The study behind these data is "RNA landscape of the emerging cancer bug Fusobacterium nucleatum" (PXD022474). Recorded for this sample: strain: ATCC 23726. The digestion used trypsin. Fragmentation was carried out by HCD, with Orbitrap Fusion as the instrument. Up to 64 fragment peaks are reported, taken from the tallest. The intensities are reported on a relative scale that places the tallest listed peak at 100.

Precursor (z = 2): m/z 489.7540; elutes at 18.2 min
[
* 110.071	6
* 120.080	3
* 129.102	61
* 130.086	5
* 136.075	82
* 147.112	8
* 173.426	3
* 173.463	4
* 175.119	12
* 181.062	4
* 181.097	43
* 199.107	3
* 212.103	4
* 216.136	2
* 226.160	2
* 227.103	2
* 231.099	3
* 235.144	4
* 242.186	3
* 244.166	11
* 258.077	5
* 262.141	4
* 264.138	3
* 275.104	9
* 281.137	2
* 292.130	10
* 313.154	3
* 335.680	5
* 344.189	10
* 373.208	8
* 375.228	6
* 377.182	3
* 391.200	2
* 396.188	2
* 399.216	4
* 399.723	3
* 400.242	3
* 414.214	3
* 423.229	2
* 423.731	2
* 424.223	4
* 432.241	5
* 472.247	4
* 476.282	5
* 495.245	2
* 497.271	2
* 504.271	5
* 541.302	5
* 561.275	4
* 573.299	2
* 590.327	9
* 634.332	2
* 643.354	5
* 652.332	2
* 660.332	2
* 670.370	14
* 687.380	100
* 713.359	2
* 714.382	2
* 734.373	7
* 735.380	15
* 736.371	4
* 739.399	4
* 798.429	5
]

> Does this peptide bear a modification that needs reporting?
No, none to report.

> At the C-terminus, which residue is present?
Residue: arginine (R).

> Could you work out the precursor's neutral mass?
First m/z − 1.00728, then × 2: 977.493 Da.

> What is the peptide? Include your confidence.
YQPNTTVR
ID confidence: confident, 98%

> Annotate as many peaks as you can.
687.380 (y6); 136.075 (immonium Y); 175.119 (y1); 292.130 (b2); 344.189 (y6 2+); 275.104 (b2-NH3); 590.327 (y5); 375.228 (y3); 476.282 (y4); 335.680 (y6-NH3 2+); 399.216 (y7-H2O 2+); 212.103 (int(PN)); 264.138 (a2); 573.299 (y5-NH3)

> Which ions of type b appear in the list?
b2.

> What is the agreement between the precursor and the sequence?
The theoretical m/z is 489.7538, which gives an error of +0.4 ppm.